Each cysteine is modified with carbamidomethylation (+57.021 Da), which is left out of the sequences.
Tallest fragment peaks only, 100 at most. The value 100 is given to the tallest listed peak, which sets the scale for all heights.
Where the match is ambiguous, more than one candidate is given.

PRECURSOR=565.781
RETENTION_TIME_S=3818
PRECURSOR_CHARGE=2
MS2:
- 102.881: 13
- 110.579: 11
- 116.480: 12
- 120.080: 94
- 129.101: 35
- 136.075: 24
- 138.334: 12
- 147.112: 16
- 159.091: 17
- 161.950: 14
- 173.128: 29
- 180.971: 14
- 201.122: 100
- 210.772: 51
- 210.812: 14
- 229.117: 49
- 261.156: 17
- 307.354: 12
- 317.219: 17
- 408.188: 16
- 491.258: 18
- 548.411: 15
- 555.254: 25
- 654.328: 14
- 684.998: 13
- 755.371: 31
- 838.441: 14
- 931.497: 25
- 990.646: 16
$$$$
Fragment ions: 147.112 is y1+; 261.156 is y2+; 408.188 is y3+; 555.254 is y4+; 654.328 is y5+; 755.371 is y6+; 229.117 is b2+; 129.101 is y1-H2O+; 491.258 is y4-CH4SO+; 838.441 is y7-CH4SO+; 201.122 is a2+; 120.080 is imm F
Leading candidate: DLFTVFM[Oxidation]NK
Certainty: 99%
Next best: none in contention
Calculated monoisotopic mass: 1129.5478 Da
Share of listed intensity explained: 58%
Bond coverage: 7 of 8

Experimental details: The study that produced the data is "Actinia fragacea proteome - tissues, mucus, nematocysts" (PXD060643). The specimen is from Actinia fragacea. Recorded for this sample: extract: SDT buffer protein extract, trypsin digest. The peptides result from digestion with trypsin. Acquisition instrument: Q Exactive HF.